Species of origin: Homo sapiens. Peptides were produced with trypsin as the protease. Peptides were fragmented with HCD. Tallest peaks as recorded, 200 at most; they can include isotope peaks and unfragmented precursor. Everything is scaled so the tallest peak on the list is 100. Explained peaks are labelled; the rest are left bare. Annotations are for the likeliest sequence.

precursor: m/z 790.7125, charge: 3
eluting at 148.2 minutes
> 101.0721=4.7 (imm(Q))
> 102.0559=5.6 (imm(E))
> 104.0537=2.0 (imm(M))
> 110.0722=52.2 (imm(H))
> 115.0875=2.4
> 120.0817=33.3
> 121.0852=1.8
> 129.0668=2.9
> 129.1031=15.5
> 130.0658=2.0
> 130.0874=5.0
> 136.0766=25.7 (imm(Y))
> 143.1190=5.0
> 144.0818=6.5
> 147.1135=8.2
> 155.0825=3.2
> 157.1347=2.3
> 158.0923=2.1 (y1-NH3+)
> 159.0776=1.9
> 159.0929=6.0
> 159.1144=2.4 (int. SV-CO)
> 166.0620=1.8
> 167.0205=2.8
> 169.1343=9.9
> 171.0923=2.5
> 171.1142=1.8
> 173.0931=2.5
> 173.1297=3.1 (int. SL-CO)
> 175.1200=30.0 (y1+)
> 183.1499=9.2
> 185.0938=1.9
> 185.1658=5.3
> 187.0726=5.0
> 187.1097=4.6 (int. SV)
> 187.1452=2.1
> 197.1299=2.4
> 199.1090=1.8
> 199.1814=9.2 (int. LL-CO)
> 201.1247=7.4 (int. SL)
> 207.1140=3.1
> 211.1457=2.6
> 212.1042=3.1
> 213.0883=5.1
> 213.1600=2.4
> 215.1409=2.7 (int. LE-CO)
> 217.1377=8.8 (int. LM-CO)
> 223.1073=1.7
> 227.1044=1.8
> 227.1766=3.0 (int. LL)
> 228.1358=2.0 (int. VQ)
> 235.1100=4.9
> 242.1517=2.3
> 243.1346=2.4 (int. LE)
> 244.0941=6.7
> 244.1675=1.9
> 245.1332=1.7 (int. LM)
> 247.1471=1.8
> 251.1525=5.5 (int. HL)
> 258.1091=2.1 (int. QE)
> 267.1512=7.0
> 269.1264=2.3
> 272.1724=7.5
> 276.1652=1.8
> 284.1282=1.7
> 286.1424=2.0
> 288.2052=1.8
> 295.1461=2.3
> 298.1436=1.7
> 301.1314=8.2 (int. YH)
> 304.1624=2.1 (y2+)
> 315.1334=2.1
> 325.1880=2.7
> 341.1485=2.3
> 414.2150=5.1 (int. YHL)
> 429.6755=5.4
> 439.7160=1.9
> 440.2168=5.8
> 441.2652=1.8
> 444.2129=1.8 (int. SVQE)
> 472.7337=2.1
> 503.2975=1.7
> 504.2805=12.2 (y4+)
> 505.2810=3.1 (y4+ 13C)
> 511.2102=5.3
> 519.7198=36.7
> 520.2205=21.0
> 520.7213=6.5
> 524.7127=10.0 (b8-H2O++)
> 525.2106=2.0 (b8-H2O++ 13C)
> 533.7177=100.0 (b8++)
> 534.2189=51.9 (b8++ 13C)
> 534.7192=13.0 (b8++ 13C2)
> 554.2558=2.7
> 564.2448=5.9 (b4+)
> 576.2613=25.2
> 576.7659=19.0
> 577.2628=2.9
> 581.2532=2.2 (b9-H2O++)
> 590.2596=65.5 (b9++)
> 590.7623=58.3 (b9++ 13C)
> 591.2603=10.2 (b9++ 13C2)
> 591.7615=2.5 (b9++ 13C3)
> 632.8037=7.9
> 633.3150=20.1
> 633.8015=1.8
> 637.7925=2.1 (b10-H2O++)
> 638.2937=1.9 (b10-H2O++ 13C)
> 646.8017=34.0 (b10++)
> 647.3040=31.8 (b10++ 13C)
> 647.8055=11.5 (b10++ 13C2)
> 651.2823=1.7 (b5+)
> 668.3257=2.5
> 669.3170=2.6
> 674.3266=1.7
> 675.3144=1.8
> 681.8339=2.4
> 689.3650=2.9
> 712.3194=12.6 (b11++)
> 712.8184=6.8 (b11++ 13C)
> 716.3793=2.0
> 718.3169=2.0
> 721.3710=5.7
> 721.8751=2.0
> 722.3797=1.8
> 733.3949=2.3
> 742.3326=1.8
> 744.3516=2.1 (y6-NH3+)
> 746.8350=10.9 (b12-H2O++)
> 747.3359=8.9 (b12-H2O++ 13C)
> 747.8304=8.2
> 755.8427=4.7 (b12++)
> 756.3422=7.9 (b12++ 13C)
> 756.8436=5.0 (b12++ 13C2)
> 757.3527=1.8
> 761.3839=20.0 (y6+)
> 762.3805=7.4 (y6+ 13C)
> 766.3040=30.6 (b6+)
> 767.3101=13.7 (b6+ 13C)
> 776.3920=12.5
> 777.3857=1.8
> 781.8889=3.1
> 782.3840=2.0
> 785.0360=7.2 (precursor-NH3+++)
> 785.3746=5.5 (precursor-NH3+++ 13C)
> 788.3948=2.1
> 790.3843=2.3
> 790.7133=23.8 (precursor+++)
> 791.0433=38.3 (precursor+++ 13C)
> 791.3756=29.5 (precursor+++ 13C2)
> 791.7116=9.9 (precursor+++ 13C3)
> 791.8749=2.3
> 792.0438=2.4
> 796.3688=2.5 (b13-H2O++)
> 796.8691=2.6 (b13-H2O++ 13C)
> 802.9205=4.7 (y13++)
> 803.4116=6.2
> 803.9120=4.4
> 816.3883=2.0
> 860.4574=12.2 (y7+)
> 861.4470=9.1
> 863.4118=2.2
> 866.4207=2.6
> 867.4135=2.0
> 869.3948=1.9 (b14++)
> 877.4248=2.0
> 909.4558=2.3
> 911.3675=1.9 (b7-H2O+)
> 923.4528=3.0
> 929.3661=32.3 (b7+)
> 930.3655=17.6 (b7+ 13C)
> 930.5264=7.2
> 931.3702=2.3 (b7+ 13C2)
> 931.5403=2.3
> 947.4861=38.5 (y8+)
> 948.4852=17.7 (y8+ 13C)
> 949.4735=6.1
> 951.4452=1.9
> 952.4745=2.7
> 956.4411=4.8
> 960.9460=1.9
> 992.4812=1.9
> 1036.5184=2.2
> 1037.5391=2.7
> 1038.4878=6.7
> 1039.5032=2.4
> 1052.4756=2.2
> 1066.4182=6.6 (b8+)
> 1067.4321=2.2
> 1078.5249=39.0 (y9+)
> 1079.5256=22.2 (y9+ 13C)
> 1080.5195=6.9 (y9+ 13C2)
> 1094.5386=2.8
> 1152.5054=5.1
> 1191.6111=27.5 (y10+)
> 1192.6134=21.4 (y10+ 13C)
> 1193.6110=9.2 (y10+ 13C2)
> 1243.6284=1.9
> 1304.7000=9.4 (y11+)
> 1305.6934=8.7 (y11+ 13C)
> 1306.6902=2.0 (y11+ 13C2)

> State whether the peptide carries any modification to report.
Yes. To report: deamidation on N6.

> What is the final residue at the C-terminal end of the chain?
It is arginine (R).

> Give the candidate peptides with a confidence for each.
YERDSN(+0.98)YHLLMSVQESLER
P(correct): 99%

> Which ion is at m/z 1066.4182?
The m/z 1066.4182 peak is b8+, meaning the first 8 residues (YERDSNYH), charge 1+.

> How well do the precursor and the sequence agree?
+8.4 ppm, based on a calculated m/z of 790.7059.

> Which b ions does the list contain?
b4, b5, b6, b7, b8, b9, b10, b11, b12 and b14.

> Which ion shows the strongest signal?
m/z 533.7177: b8++, the first 8 residues (YERDSNYH), charge 2+.